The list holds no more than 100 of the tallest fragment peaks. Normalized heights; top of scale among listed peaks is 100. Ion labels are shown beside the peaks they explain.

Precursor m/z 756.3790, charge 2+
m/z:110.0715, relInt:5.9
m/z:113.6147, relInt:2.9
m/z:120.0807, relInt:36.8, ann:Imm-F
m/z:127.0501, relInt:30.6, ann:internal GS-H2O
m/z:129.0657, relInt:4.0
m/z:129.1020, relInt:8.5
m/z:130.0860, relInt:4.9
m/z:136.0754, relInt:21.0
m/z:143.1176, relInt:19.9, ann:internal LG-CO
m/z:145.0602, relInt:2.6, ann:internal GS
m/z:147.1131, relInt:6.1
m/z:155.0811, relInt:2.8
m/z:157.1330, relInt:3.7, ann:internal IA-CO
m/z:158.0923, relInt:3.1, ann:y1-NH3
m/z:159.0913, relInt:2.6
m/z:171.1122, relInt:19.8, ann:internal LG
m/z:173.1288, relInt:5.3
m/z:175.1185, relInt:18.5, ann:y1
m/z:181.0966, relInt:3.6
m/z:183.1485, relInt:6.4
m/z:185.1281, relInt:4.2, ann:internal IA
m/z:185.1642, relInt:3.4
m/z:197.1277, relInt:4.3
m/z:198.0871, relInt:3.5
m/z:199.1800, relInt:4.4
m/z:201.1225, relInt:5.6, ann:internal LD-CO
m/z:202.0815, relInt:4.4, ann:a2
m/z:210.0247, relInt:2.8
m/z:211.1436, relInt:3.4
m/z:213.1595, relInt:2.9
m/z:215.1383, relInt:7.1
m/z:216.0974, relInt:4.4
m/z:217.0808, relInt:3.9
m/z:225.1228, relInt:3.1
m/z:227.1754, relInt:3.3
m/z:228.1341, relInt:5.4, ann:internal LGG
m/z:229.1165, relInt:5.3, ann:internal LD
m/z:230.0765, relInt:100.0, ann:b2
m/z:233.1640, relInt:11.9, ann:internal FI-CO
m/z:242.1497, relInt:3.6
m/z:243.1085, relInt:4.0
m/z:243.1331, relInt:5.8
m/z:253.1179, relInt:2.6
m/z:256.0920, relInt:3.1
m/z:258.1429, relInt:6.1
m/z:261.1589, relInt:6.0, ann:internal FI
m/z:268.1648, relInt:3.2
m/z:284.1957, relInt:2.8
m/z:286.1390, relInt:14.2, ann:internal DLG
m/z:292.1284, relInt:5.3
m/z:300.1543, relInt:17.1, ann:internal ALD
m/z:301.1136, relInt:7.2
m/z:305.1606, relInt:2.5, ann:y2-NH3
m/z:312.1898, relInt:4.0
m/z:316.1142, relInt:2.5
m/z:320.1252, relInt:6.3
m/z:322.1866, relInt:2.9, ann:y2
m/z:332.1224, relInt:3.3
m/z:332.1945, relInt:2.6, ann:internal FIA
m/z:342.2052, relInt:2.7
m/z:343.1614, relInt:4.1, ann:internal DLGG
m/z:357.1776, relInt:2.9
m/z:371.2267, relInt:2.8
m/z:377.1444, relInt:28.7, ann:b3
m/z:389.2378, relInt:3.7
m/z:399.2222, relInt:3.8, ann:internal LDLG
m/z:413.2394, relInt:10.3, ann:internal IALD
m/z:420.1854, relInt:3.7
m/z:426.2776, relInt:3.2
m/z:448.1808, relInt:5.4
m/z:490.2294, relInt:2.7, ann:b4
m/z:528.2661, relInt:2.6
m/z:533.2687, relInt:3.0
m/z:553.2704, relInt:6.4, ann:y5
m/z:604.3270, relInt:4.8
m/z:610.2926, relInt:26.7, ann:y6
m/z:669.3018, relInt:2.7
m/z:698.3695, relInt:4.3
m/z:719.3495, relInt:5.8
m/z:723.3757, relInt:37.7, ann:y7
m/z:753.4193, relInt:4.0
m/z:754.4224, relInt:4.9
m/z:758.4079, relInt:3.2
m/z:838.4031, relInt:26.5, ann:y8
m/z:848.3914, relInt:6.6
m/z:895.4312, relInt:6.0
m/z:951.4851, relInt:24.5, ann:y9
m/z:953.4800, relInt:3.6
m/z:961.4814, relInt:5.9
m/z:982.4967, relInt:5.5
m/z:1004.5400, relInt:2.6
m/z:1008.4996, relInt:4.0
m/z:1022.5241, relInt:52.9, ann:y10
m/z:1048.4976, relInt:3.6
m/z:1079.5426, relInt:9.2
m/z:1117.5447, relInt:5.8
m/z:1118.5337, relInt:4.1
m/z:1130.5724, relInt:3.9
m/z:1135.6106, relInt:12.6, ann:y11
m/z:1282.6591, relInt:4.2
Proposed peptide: [Carbamidomethyl]-GDFIALDLGGSSFR, 0.55 / GD[Carbamidomethyl]FIALDLGGSSFR, 0.15 / something else, 0.30
Observed mass: 1510.743 Da

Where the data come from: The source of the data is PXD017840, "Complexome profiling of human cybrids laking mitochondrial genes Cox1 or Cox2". Species sampled: Homo sapiens. Recorded for this sample: run type: fraction series; strain: 143B osteosarcoma-derived cybrid; genotype: lacking mitochondrial MT-CO1 (Cox1); extract: blue-native gel slice, in-gel tryptic digest; fraction: 31. Proteolysis: trypsin. Spectra were acquired by HCD fragmentation; the instrument was Q Exactive.